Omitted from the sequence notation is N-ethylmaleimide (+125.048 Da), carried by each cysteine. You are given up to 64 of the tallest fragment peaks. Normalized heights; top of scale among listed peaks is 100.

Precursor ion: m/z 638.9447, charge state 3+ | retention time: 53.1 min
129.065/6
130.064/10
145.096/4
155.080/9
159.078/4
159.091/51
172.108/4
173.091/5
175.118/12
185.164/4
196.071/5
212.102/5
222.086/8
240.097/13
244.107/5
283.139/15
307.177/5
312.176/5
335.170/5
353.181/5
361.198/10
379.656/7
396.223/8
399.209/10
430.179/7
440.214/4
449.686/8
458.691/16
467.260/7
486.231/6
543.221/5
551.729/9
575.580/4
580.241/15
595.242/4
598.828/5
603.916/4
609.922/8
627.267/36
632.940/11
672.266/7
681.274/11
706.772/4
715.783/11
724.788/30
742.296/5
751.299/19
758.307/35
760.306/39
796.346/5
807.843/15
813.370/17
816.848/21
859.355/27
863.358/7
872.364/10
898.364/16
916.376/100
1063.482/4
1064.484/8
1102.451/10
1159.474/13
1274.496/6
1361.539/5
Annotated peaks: 175.118 is y1 +R, 312.176 is y2 +H, 399.209 is y3 +S, 627.267 is y4 +C, 758.307 is y5 +M, 379.656 is y5^2, 859.355 is y6 +T, 430.179 is y6^2, 916.376 is y7 +G, 458.691 is y7^2, 1102.451 is y8 +W, 551.729 is y8^2, 1159.474 is y9 +G, 580.241 is y9^2, 1274.496 is y10 +D, 1361.539 is y11 +S, 681.274 is y11^2, 724.788 is y12^2 +S, 760.306 is y13^2 +A, 816.848 is y14^2 +L, 155.080 is b2 +AT[Dehydrated], 283.139 is b3 +Q, 396.223 is b4 +L, 467.260 is b5 +A, 813.370 is b9, 898.364 is y7-H2O, 449.686 is y7-H2O^2, 543.221 is y8-NH3^2, 672.266 is y11-H2O^2, 715.783 is y12-H2O^2, 751.299 is y13-H2O^2, 807.843 is y14-H2O^2, 872.364 is y15-NH3^2, 796.346 is b9-NH3, 632.940 is parent-H2O^3, 159.078 is AS internal, 212.102 is T[Dehydrated]Q internal, 244.107 is GW internal, 159.091 is immonium W
Ranking:
* AT[Dehydrated]QLASSDGWGTMCSHR [about even, 60%]
* ATQLAS[Dehydrated]SDGWGTMCSHR [less likely, 5%]
The fragments leave the site open.
Precursor neutral mass: 1913.812 Da

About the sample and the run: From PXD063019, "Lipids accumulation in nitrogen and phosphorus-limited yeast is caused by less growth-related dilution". Species listed for the study: Yarrowia lipolytica and Rhodotorula toruloides. Sample details: strain: IFO0880; material: cells; method: label-free data-dependent acquisition, Orbitrap Fusion Lumos. Peptides were generated by digestion with trypsin. Precursor fragmentation: HCD.